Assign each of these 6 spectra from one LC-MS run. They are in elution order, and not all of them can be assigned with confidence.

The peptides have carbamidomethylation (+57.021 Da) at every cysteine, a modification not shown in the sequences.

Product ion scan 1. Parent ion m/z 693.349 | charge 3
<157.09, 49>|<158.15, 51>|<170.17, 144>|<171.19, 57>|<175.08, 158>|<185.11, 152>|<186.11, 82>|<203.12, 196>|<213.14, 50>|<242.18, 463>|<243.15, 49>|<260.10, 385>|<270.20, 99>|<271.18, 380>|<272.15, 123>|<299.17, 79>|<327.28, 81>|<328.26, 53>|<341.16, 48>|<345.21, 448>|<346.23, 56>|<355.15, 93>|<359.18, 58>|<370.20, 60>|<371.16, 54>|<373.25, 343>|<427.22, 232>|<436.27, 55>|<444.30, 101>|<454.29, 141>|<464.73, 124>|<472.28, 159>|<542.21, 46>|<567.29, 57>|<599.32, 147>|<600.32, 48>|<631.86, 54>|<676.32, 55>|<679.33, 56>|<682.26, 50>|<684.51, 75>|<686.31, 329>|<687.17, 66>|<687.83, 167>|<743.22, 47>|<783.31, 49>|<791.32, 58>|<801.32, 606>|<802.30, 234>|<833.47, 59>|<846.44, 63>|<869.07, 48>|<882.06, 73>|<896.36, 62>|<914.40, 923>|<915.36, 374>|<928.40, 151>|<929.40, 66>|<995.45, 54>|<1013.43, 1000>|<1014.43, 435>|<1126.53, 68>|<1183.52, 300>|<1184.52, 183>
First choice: NALAHALQSSRHDCDLLR as its M+1 isotope
Assignment confidence: moderate, 80%
Alternatives: NALAHALQSSR(cit)HDCDLLR [very low, 5%]; something unlisted [very low, 15%]
Deamidation and a 13C precursor both add about 1 Da.
Measured neutral mass: 2077.025 Da (M+1 peak)
Fragment ions (top candidate):
<157.09, 49> y1-H2O|<158.15, 51> unknown|<170.17, 144> unknown|<171.19, 57> unknown|<175.08, 158> y1|<185.11, 152> unknown|<186.11, 82> unknown|<203.12, 196> unknown|<213.14, 50> unknown|<242.18, 463> unknown|<243.15, 49> unknown|<260.10, 385> unknown|<270.20, 99> y2-H2O|<271.18, 380> a3|<272.15, 123> unknown|<299.17, 79> b3|<327.28, 81> unknown|<328.26, 53> unknown|<341.16, 48> unknown|<345.21, 448> unknown|<346.23, 56> unknown|<355.15, 93> unknown|<359.18, 58> unknown|<370.20, 60> b4|<371.16, 54> unknown|<373.25, 343> unknown|<427.22, 232> unknown|<436.27, 55> unknown|<444.30, 101> unknown|<454.29, 141> unknown|<464.73, 124> y7++|<472.28, 159> unknown|<542.21, 46> unknown|<567.29, 57> unknown|<599.32, 147> unknown|<600.32, 48> unknown|<631.86, 54> unknown|<676.32, 55> y5|<679.33, 56> unknown|<682.26, 50> unknown|<684.51, 75> unknown|<686.31, 329> unknown|<687.17, 66> unknown|<687.83, 167> unknown|<743.22, 47> unknown|<783.31, 49> unknown|<791.32, 58> y6|<801.32, 606> unknown|<802.30, 234> unknown|<833.47, 59> unknown|<846.44, 63> unknown|<869.07, 48> unknown|<882.06, 73> unknown|<896.36, 62> unknown|<914.40, 923> unknown|<915.36, 374> unknown|<928.40, 151> y7|<929.40, 66> y7 isotope|<995.45, 54> unknown|<1013.43, 1000> unknown|<1014.43, 435> unknown|<1126.53, 68> unknown|<1183.52, 300> unknown|<1184.52, 183> unknown

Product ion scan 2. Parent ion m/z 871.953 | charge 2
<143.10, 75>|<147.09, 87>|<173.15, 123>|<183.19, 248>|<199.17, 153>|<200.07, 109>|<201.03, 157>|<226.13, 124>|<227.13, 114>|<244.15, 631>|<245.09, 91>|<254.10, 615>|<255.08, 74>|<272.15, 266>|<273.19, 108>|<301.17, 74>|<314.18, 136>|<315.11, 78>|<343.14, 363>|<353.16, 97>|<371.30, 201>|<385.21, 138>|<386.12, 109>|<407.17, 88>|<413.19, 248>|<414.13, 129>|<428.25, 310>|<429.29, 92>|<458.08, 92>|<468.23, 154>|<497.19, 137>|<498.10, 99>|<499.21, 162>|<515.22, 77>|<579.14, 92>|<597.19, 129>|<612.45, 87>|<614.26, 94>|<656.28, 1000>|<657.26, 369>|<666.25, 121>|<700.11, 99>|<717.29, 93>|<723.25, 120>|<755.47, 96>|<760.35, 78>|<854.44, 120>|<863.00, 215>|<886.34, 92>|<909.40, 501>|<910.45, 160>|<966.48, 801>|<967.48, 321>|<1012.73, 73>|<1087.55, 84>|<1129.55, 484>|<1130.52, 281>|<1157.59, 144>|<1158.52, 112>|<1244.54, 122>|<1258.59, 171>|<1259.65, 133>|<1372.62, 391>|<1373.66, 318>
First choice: VTAVNEYGPGVPTDVPK
Assignment confidence: very high, 99%
PTMs: none
Chemical formula: C78H123N19O26
Intensity explained: 70%
Measured neutral mass: 1741.891 Da
Fragment ions:
<143.10, 75> unknown|<147.09, 87> y1|<173.15, 123> a2|<183.19, 248> b2-H2O|<199.17, 153> unknown|<200.07, 109> unknown|<201.03, 157> b2|<226.13, 124> y2-H2O|<227.13, 114> unknown|<244.15, 631> y2 or a3|<245.09, 91> unknown|<254.10, 615> b3-H2O|<255.08, 74> unknown|<272.15, 266> b3|<273.19, 108> unknown|<301.17, 74> unknown|<314.18, 136> unknown|<315.11, 78> unknown|<343.14, 363> y3|<353.16, 97> b4-H2O|<371.30, 201> b4|<385.21, 138> unknown|<386.12, 109> unknown|<407.17, 88> y8++|<413.19, 248> unknown|<414.13, 129> unknown|<428.25, 310> unknown|<429.29, 92> unknown|<458.08, 92> y4|<468.23, 154> b5-NH3|<497.19, 137> unknown|<498.10, 99> unknown|<499.21, 162> unknown|<515.22, 77> unknown|<579.14, 92> unknown|<597.19, 129> b6-NH3|<612.45, 87> unknown|<614.26, 94> b6|<656.28, 1000> y6|<657.26, 369> y6 isotope|<666.25, 121> unknown|<700.11, 99> unknown|<717.29, 93> unknown|<723.25, 120> unknown|<755.47, 96> y7|<760.35, 78> b7-NH3|<854.44, 120> unknown|<863.00, 215> precursor-H2O++|<886.34, 92> unknown|<909.40, 501> y9|<910.45, 160> y9 isotope|<966.48, 801> y10|<967.48, 321> y10 isotope|<1012.73, 73> unknown|<1087.55, 84> b11|<1129.55, 484> y11|<1130.52, 281> y11 isotope|<1157.59, 144> unknown|<1158.52, 112> unknown|<1244.54, 122> unknown|<1258.59, 171> y12|<1259.65, 133> y12 isotope|<1372.62, 391> y13|<1373.66, 318> y13 isotope

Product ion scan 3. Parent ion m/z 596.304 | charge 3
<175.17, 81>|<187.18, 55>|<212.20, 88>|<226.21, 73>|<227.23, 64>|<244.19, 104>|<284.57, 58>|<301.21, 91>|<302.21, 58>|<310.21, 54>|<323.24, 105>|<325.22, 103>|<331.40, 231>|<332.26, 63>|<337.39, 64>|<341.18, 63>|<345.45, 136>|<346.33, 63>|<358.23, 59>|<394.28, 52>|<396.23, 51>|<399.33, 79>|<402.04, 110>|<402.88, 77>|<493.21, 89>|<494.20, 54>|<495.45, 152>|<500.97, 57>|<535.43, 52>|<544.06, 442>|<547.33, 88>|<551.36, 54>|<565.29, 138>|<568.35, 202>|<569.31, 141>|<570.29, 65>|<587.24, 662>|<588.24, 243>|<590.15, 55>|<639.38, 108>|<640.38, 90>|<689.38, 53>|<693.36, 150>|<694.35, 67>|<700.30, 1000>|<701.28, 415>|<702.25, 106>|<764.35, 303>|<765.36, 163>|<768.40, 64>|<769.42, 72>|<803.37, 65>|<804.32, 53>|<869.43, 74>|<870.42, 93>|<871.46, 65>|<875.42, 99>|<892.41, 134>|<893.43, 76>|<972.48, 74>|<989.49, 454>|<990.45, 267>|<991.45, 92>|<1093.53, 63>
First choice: RWEDLPPQAQNYIR as its M+1 isotope
Assignment confidence: high, 85%
Alternatives: something unlisted [very low, 15%]
PTMs: none
Chemical formula: C80H120N24O23
Intensity explained: 62%
Measured neutral mass: 1785.890 Da (M+1 peak)
Fragment ions:
<175.17, 81> y1|<187.18, 55> unknown|<212.20, 88> unknown|<226.21, 73> y3++|<227.23, 64> unknown|<244.19, 104> unknown|<284.57, 58> unknown|<301.21, 91> unknown|<302.21, 58> unknown|<310.21, 54> unknown|<323.24, 105> unknown|<325.22, 103> b2-H2O|<331.40, 231> unknown|<332.26, 63> unknown|<337.39, 64> unknown|<341.18, 63> unknown|<345.45, 136> unknown|<346.33, 63> unknown|<358.23, 59> unknown|<394.28, 52> unknown|<396.23, 51> unknown|<399.33, 79> b6++|<402.04, 110> unknown|<402.88, 77> unknown|<493.21, 89> unknown|<494.20, 54> unknown|<495.45, 152> y8++|<500.97, 57> unknown|<535.43, 52> unknown|<544.06, 442> y9++|<547.33, 88> b9++ or y4-H2O|<551.36, 54> unknown|<565.29, 138> y4|<568.35, 202> unknown|<569.31, 141> unknown|<570.29, 65> unknown|<587.24, 662> b4|<588.24, 243> b4 isotope|<590.15, 55> unknown|<639.38, 108> unknown|<640.38, 90> unknown|<689.38, 53> unknown|<693.36, 150> y5|<694.35, 67> y5 isotope|<700.30, 1000> b5|<701.28, 415> b5 isotope|<702.25, 106> unknown|<764.35, 303> y6|<765.36, 163> y6 isotope|<768.40, 64> unknown|<769.42, 72> a6|<803.37, 65> unknown|<804.32, 53> unknown|<869.43, 74> unknown|<870.42, 93> unknown|<871.46, 65> unknown|<875.42, 99> y7-NH3|<892.41, 134> y7|<893.43, 76> y7 isotope|<972.48, 74> y8-NH3|<989.49, 454> y8|<990.45, 267> y8 isotope|<991.45, 92> unknown|<1093.53, 63> b9

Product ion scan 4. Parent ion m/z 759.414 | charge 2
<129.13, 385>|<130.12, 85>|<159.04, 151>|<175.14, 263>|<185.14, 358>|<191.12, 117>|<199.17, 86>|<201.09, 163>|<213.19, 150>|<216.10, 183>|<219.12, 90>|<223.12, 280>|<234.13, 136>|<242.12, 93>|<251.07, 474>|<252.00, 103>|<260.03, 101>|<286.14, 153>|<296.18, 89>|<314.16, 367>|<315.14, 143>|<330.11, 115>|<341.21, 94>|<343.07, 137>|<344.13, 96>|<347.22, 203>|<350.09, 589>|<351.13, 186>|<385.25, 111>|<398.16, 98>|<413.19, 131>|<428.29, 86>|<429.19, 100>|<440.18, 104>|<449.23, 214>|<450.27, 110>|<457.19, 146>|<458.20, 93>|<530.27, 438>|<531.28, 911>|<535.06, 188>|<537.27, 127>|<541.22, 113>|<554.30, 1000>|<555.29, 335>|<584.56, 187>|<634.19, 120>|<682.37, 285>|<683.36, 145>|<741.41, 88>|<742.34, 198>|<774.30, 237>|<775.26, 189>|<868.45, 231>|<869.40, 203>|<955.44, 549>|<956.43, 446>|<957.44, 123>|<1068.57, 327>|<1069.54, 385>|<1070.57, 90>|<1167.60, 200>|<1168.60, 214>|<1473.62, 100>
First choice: SYVVLSWKPPGQR as its M+1 isotope
Assignment confidence: moderate, 80%
Alternatives: SYVVLSWKPPGQ(deam)R [very low, 5%]; something unlisted [very low, 15%]
Deamidation and a 13C precursor both add about 1 Da.
Measured neutral mass: 1516.813 Da (M+1 peak)
Fragment ions (top candidate):
<129.13, 385> unknown|<130.12, 85> unknown|<159.04, 151> immonium W|<175.14, 263> y1|<185.14, 358> unknown|<191.12, 117> unknown|<199.17, 86> unknown|<201.09, 163> unknown|<213.19, 150> unknown|<216.10, 183> unknown|<219.12, 90> unknown|<223.12, 280> a2|<234.13, 136> unknown|<242.12, 93> unknown|<251.07, 474> b2|<252.00, 103> unknown|<260.03, 101> unknown|<286.14, 153> y2-NH3|<296.18, 89> unknown|<314.16, 367> unknown|<315.14, 143> unknown|<330.11, 115> unknown|<341.21, 94> unknown|<343.07, 137> y3-NH3|<344.13, 96> unknown|<347.22, 203> unknown|<350.09, 589> b3|<351.13, 186> b3 isotope|<385.25, 111> unknown|<398.16, 98> unknown|<413.19, 131> unknown|<428.29, 86> unknown|<429.19, 100> unknown|<440.18, 104> y4-NH3|<449.23, 214> b4|<450.27, 110> unknown|<457.19, 146> y4|<458.20, 93> unknown|<530.27, 438> unknown|<531.28, 911> b9++|<535.06, 188> y9++|<537.27, 127> y5-NH3|<541.22, 113> unknown|<554.30, 1000> y5|<555.29, 335> y5 isotope|<584.56, 187> y10++|<634.19, 120> unknown|<682.37, 285> y6|<683.36, 145> y6 isotope|<741.41, 88> unknown|<742.34, 198> unknown|<774.30, 237> unknown|<775.26, 189> unknown|<868.45, 231> y7|<869.40, 203> unknown|<955.44, 549> y8|<956.43, 446> unknown|<957.44, 123> unknown|<1068.57, 327> y9|<1069.54, 385> unknown|<1070.57, 90> unknown|<1167.60, 200> y10|<1168.60, 214> unknown|<1473.62, 100> unknown

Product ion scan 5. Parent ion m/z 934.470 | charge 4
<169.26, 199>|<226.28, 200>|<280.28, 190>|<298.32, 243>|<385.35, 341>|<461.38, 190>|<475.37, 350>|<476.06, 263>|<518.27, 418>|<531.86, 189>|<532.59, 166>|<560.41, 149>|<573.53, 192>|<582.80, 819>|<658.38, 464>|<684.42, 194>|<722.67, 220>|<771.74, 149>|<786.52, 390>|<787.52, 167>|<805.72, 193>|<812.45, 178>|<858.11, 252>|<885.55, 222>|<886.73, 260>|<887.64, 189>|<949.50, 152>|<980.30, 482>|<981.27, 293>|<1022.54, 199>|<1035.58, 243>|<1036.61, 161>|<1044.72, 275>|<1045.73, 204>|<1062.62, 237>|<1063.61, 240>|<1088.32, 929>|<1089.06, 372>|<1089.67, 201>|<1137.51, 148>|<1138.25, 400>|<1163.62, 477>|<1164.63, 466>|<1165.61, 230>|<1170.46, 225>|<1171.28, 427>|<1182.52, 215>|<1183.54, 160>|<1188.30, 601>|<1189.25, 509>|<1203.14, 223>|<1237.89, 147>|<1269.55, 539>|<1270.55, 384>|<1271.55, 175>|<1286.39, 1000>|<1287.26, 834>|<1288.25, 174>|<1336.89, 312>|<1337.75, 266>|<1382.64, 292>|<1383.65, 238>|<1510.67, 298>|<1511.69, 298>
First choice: KPPVFDQHLTPVTVSEGEYVQLSCHVQGSEPIR as its M+1 isotope
Assignment confidence: low, 60%
Alternatives: KPPVFDQHLTPVTVSEGEYVQ(deam)LSCHVQGSEPIR [very low, 25%]; something unlisted [very low, 15%]
Measured neutral mass: 3733.851 Da (M+1 peak)
Fragment ions (top candidate):
<169.26, 199> unknown|<226.28, 200> b2|<280.28, 190> unknown|<298.32, 243> unknown|<385.35, 341> y3|<461.38, 190> unknown|<475.37, 350> b8++|<476.06, 263> unknown|<518.27, 418> unknown|<531.86, 189> b9++|<532.59, 166> unknown|<560.41, 149> unknown|<573.53, 192> unknown|<582.80, 819> b10++|<658.38, 464> y6|<684.42, 194> b6|<722.67, 220> unknown|<771.74, 149> unknown|<786.52, 390> y7|<787.52, 167> y7 isotope|<805.72, 193> y14++|<812.45, 178> b7|<858.11, 252> y23+++|<885.55, 222> y8|<886.73, 260> unknown|<887.64, 189> unknown|<949.50, 152> b8|<980.30, 482> y17++|<981.27, 293> unknown|<1022.54, 199> y9|<1035.58, 243> y18-H2O++|<1036.61, 161> unknown|<1044.72, 275> y18++|<1045.73, 204> unknown|<1062.62, 237> b9|<1063.61, 240> unknown|<1088.32, 929> y19++|<1089.06, 372> unknown|<1089.67, 201> unknown|<1137.51, 148> y20++|<1138.25, 400> unknown|<1163.62, 477> b10|<1164.63, 466> unknown|<1165.61, 230> unknown|<1170.46, 225> y31+++|<1171.28, 427> unknown|<1182.52, 215> y10|<1183.54, 160> y10 isotope|<1188.30, 601> y21++|<1189.25, 509> unknown|<1203.14, 223> unknown|<1237.89, 147> y22++|<1269.55, 539> y11|<1270.55, 384> y11 isotope|<1271.55, 175> unknown|<1286.39, 1000> y23++|<1287.26, 834> unknown|<1288.25, 174> unknown|<1336.89, 312> y24++|<1337.75, 266> unknown|<1382.64, 292> y12|<1383.65, 238> y12 isotope|<1510.67, 298> y13|<1511.69, 298> y13 isotope

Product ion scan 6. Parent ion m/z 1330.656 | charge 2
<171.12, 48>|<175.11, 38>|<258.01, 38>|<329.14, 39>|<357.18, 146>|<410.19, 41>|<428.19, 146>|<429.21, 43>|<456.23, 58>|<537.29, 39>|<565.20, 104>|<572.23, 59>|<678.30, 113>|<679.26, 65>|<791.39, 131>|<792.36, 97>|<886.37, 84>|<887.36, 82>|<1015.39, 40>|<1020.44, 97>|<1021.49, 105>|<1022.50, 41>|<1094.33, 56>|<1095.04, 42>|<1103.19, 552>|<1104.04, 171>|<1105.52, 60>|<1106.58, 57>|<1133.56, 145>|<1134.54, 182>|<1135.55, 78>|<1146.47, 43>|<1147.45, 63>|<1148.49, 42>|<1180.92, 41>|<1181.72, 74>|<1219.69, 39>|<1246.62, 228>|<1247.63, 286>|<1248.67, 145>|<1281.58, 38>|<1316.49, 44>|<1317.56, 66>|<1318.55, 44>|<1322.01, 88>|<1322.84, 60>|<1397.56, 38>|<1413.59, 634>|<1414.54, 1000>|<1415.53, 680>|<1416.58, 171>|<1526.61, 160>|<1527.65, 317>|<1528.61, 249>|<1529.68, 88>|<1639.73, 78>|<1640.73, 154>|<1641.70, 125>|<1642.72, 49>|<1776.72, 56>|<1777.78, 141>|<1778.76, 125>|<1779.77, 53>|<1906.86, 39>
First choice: VAEGVPTTQHLLPGLMEGQ(deam)EYSFR
Assignment confidence: very low, 35%
Alternatives: VAEGVPTTQ(deam)HLLPGLMEGQEYSFR [very low, 15%]; something unlisted [low, 50%]
Too few site-determining ions to place the modification firmly.
Measured neutral mass: 2659.297 Da
Fragment ions (top candidate):
<171.12, 48> b2|<175.11, 38> y1|<258.01, 38> unknown|<329.14, 39> a4|<357.18, 146> b4|<410.19, 41> unknown|<428.19, 146> a5|<429.21, 43> unknown|<456.23, 58> b5|<537.29, 39> unknown|<565.20, 104> unknown|<572.23, 59> y4|<678.30, 113> unknown|<679.26, 65> unknown|<791.39, 131> unknown|<792.36, 97> unknown|<886.37, 84> unknown|<887.36, 82> y7|<1015.39, 40> unknown|<1020.44, 97> b10|<1021.49, 105> unknown|<1022.50, 41> unknown|<1094.33, 56> unknown|<1095.04, 42> unknown|<1103.19, 552> y19++|<1104.04, 171> unknown|<1105.52, 60> a11|<1106.58, 57> unknown|<1133.56, 145> b11|<1134.54, 182> unknown|<1135.55, 78> unknown|<1146.47, 43> unknown|<1147.45, 63> y9|<1148.49, 42> y9 isotope|<1180.92, 41> y21++|<1181.72, 74> unknown|<1219.69, 39> unknown|<1246.62, 228> b12|<1247.63, 286> unknown|<1248.67, 145> unknown|<1281.58, 38> y23++|<1316.49, 44> unknown|<1317.56, 66> y11|<1318.55, 44> y11 isotope|<1322.01, 88> unknown|<1322.84, 60> unknown|<1397.56, 38> y12-NH3|<1413.59, 634> unknown|<1414.54, 1000> y12|<1415.53, 680> y12 isotope|<1416.58, 171> unknown|<1526.61, 160> unknown|<1527.65, 317> y13|<1528.61, 249> y13 isotope|<1529.68, 88> unknown|<1639.73, 78> unknown|<1640.73, 154> y14|<1641.70, 125> y14 isotope|<1642.72, 49> unknown|<1776.72, 56> unknown|<1777.78, 141> y15|<1778.76, 125> y15 isotope|<1779.77, 53> unknown|<1906.86, 39> unknown

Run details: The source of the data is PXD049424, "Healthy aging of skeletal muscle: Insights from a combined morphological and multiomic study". The sample originates from Homo sapiens. Conditions of this sample: material: skeletal muscle biopsy; clinical group: healthy (no neuromuscular disorder); extract: whole tissue protein lysate, tryptic digest. Digestion was done with trypsin. Which instrument and fragmentation? Orbitrap Fusion Lumos and HCD. Fragment masses are of low resolution, good to about 0.5 m/z.